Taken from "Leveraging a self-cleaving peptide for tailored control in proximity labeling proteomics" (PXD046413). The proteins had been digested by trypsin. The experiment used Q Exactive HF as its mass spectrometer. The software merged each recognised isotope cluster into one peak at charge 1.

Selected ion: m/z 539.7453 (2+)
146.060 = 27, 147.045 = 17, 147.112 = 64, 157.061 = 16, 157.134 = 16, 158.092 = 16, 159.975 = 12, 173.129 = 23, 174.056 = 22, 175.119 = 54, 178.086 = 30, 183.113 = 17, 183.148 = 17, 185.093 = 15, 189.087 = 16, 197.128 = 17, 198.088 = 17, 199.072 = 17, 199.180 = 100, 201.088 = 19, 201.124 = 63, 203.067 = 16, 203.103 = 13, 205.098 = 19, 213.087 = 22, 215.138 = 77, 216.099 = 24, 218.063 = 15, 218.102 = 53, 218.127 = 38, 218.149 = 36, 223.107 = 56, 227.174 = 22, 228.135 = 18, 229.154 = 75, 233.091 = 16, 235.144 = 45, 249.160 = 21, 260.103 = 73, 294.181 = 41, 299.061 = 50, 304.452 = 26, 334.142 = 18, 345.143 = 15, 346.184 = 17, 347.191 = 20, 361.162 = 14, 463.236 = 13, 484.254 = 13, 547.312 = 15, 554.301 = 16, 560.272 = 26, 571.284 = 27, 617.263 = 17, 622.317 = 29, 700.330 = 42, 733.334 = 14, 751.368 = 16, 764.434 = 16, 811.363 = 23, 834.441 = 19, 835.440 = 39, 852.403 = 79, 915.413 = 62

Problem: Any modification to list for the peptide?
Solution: Yes. Reportable: oxidation to kynurenine on W6.

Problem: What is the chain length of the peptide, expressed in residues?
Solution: Peptide length = 8 residues.

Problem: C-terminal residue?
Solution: K = lysine.

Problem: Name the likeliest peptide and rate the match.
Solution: YSQESW[Trp->Kynurenin]FK - fairly high

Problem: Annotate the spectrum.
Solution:
* 147.112 = y1
* 223.107 = a2
* 233.091 = b2-H2O
* 294.181 = y2
* 484.254 = y3
* 571.284 = y4
* 700.330 = y5
* 811.363 = y6-NH3
* 915.413 = y7